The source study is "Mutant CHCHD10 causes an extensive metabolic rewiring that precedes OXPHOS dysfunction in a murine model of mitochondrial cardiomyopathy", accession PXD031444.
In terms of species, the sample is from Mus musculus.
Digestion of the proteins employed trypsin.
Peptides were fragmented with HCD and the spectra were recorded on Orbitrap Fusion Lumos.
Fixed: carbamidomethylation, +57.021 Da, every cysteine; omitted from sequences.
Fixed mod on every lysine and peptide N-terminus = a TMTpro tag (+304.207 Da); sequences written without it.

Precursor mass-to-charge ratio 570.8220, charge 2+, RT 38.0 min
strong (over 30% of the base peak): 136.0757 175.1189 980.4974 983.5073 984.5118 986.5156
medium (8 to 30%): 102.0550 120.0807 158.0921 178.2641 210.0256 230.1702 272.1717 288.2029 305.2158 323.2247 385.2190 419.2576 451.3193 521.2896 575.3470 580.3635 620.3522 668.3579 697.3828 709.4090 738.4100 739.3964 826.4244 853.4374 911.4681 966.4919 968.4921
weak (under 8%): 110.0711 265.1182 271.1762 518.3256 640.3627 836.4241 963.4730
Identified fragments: y1 = 175.1189; y2 = 288.2029; y5 = 620.3522; b2 = 521.2896; b3 = 668.3579; b4 = 739.3964; b5 = 853.4374; y1-17 = 158.0921; y2-17 = 271.1762; y3-17 = 385.2190; a3 = 640.3627; imm(E) = 102.0550; imm(F) = 120.0807; whole tag = 305.2158
First choice: SEFANLR [0.99]
Chemical formula: C44[13C]7H82N12[15N]2O15 | Calculated mass: 1139.6260 Da | Share of listed intensity explained: 27% | Backbone bonds with an ion: 5 of 6 | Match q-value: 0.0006 | From protein: Coiled-coil domain-containing protein 90B, mitochondrial (Ccdc90b, Q8C3X2) | Species: Mus musculus | Observed mass: 1139.629 Da | Residues the ladder does not order: S1-E2